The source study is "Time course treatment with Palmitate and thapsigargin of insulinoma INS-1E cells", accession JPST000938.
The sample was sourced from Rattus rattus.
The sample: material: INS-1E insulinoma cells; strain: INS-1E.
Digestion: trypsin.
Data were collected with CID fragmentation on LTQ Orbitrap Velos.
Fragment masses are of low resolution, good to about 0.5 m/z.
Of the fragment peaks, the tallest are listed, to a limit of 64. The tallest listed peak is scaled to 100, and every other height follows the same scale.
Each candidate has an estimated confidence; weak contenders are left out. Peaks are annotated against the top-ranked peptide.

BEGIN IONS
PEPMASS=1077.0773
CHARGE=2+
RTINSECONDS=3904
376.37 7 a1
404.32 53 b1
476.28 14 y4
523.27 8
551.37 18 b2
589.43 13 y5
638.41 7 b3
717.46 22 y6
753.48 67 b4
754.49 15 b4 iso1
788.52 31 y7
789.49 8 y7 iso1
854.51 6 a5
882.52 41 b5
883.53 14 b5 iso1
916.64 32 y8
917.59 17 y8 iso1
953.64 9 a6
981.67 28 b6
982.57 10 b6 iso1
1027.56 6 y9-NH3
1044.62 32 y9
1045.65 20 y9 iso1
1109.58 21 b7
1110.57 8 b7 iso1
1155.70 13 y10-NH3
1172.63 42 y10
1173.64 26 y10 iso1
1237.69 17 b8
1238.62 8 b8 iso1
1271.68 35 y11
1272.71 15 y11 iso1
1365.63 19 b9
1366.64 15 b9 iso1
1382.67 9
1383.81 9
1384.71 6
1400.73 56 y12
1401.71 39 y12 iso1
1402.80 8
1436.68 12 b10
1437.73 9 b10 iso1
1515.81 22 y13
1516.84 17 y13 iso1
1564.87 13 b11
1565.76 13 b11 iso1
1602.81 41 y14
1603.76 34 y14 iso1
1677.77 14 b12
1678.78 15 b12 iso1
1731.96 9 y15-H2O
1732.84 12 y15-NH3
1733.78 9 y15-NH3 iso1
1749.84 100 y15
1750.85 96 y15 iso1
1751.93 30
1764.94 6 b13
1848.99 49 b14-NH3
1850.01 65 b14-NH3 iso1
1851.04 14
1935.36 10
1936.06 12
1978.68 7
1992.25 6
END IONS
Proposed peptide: (+304.21)-VFSDEVQQQAQLSTIR
How sure: very strong
Modified residues: an iTRAQ 8-plex tag on the N-terminus
Calculated monoisotopic mass: 2152.1431 Da
Intensity explained: 92%
Protein match: Eukaryotic translation initiation factor 3 subunit L (Eif3l, A0A8I5ZLD0)
Position in protein: 503-518
Precursor neutral mass: 2152.140 Da